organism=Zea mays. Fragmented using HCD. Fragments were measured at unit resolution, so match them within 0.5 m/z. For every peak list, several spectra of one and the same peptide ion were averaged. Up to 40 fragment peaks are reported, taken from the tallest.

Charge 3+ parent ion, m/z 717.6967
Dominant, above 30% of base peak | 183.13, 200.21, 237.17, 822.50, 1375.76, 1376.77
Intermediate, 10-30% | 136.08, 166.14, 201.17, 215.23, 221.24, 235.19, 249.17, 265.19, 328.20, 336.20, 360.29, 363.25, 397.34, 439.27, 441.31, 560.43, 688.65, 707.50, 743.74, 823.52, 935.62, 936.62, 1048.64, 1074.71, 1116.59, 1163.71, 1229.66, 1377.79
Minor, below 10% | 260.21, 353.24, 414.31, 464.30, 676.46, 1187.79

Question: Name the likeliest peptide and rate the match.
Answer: AQITYAQPDDLIDFYHLK
Match confidence: near certain

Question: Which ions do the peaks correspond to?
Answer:
136.08  imm. Y
183.13  b2-NH3+
200.21  b2+
260.21  y2+
397.34  y3+
414.31  b4+
560.43  y4+
688.65  y11++
707.50  y5+
822.50  y6+
823.52  y6+ iso1
935.62  y7+
936.62  y7+ iso1
1048.64  y8+
1163.71  y9+
1375.76  y11+
1376.77  y11+ iso1